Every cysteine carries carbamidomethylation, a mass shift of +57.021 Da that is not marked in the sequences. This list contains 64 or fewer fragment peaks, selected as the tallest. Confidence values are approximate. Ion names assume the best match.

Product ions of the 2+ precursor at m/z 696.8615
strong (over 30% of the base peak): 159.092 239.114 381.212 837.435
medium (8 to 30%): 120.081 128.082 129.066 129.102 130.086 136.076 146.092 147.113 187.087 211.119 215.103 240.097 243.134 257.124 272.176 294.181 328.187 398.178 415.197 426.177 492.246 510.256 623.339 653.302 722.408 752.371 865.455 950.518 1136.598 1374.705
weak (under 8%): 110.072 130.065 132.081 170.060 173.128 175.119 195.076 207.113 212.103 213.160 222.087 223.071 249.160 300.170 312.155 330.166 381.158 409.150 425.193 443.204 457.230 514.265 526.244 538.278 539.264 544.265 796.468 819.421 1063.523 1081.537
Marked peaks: [(120.081, "imm. F"), (129.102, "y1-H2O"), (130.086, "y1-NH3"), (147.113, "y1"), (159.092, "imm. W"), (213.160, "internal VL"), (215.103, "internal DV"), (239.114, "b2-H2O"), (240.097, "b2-NH3"), (243.134, "internal LE"), (257.124, "b2"), (272.176, "internal WI-CO"), (294.181, "y2"), (300.170, "internal WI"), (312.155, "internal LES-H2O"), (328.187, "internal IDV"), (330.166, "internal LES"), (381.212, "y3"), (415.197, "internal WID"), (425.193, "b3-H2O"), (426.177, "b3-NH3"), (443.204, "b3"), (457.230, "internal DVLE"), (492.246, "y4-H2O"), (510.256, "y4"), (514.265, "internal WIDV"), (538.278, "b4-H2O"), (539.264, "b4-NH3"), (623.339, "y5"), (653.302, "b5-H2O"), (722.408, "y6"), (752.371, "b6-H2O"), (819.421, "y7-H2O"), (837.435, "y7"), (865.455, "b7-H2O"), (950.518, "y8"), (1081.537, "b9-H2O"), (1136.598, "y9")]
Sequence: QQWIDVLESFK
Probability: 99%
Mods: none | Calculated mass: 1391.7085 Da | Precursor mass error: -0.0 ppm | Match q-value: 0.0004 | Neutral mass: 1391.708 Da

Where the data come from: Species in the dataset: Spodoptera frugiperda and Trichoplusia ni. Experimental condition: strain: Sf21; material: cells; extract: tryptic peptides, high pH reversed-phase prefractionated; method: MaxQuant Andromeda peak list, HCD FTMS. The proteins had been digested by trypsin. The software merged each recognised isotope cluster into one peak at charge 1.